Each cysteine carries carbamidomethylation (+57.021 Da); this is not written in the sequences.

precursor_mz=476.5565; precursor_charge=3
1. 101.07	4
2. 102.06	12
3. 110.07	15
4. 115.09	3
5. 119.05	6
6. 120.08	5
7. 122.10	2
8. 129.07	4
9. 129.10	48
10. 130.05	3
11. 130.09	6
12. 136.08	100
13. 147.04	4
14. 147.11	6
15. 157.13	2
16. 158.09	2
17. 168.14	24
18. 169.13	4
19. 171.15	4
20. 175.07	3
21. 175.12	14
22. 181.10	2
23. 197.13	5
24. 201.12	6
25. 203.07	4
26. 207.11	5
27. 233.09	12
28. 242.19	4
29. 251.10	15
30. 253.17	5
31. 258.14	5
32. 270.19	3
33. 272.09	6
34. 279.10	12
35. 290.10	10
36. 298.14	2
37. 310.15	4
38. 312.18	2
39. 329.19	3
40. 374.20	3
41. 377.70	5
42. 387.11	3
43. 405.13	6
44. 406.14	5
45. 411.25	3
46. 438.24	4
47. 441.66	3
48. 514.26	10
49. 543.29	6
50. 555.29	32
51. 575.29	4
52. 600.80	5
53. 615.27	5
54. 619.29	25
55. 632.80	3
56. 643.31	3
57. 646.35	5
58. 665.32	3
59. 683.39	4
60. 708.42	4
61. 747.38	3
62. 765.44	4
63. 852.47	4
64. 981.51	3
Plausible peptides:
#1 YDSSDLKPEAM(ox)R (0.60)
#2 something else (0.40)
Observed mass: 1426.648 Da
Fragment assignments: {"175.12": "y1", "619.29": "y5", "310.15": "y5(2+)", "747.38": "y6", "374.20": "y6(2+)", "575.29": "y10(2+)", "632.80": "y11(2+)", "279.10": "b2", "158.09": "y1-NH3", "329.19": "y3-CH4SO", "555.29": "y5-CH4SO", "683.39": "y6-CH4SO", "543.29": "y10-CH4SO(2+)", "600.80": "y11-CH4SO(2+)", "251.10": "a2", "272.09": "internal DSS-H2O", "290.10": "internal DSS", "298.14": "internal PEA", "405.13": "internal DSSD", "102.06": "imm(E)", "136.08": "imm(Y)"}

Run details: The protease used was trypsin. The measurements used Q Exactive as the mass spectrometer and HCD for fragmentation.